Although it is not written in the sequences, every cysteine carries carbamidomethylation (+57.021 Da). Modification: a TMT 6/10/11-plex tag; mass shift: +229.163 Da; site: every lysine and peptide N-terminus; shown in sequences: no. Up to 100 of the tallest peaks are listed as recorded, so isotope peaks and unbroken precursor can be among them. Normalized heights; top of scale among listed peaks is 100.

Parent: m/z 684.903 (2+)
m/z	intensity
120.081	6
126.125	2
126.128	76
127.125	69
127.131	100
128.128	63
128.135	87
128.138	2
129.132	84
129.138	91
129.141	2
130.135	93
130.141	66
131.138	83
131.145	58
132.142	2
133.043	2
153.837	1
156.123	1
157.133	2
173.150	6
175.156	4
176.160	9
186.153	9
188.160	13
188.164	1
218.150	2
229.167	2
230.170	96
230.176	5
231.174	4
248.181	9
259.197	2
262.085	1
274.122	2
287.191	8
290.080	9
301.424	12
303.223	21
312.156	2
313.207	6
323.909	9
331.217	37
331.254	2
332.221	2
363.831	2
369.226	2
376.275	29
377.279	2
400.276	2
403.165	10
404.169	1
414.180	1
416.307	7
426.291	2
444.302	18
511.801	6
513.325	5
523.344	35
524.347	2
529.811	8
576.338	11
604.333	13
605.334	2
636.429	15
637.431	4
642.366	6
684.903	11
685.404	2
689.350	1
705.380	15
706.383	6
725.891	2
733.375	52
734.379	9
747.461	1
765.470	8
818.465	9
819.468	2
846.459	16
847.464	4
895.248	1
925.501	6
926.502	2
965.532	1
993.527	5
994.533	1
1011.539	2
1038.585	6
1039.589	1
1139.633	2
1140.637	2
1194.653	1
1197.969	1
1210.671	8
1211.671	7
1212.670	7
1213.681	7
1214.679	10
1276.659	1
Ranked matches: {"TLCEIFK": 0.99}
Modified residues: only the fixed ones
Matched intensity: 88%
Bonds covered: 6 of 6
Protein match: Nitric oxide synthase 1 (Nos1, Q9Z0J4)
Taxon: Mus musculus
Measured neutral mass: 1367.791 Da
Order not shown by the fragments: none
Interpreted peaks: 376.275 [y1]; 523.344 [y2]; 636.429 [y3]; 765.470 [y4]; 925.501 [y5]; 1038.585 [y6]; 331.217 [b1]; 444.302 [b2]; 604.333 [b3]; 733.375 [b4]; 846.459 [b5]; 993.527 [b6]; 747.461 [y4-18]; 426.291 [b2-18]; 303.223 [a1]; 416.307 [a2]; 576.338 [a3]; 705.380 [a4]; 818.465 [a5]; 965.532 [a6]; 684.903 [precursor^2]; 262.085 [internal CE-28]; 274.122 [internal LC]; 290.080 [internal CE]; 403.165 [internal LCE]; 120.081 [F immonium]; 133.043 [C(cam) immonium]; 230.170 [intact tag]; 126.125 [reporter]; 126.128 [reporter]; 127.125 [reporter]; 127.131 [reporter]; 128.128 [reporter]; 128.135 [reporter]; 128.138 [reporter]; 129.132 [reporter]; 129.138 [reporter]; 129.141 [reporter]; 130.135 [reporter]; 130.141 [reporter]; 131.138 [reporter]; 131.145 [reporter]; 132.142 [reporter+i]; 231.174 [intact tag+i]; 332.221 [b1+i]; 377.279 [y1+i]; 404.169 [internal LCE+i]; 524.347 [y2+i]; 605.334 [b3+i]; 637.431 [y3+i]; 685.404 [precursor^2+i]; 706.383 [a4+i]; 734.379 [b4+i]; 819.468 [a5+i]; 847.464 [b5+i]; 926.502 [y5+i]; 994.533 [b6+i]; 1039.589 [y6+i]

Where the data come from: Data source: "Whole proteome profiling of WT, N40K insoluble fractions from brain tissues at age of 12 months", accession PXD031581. Sample organism: Mus musculus. Sample details: run type: fraction series; material: hippocampus; time: 12 months of age; extract: RIPA-insoluble fraction (8 M urea, 2% SDS); tmt mix: wild type and N40K transgenic; fraction: 25. Proteolytic enzyme: trypsin. Acquisition details: instrument Q Exactive HF, fragmentation HCD.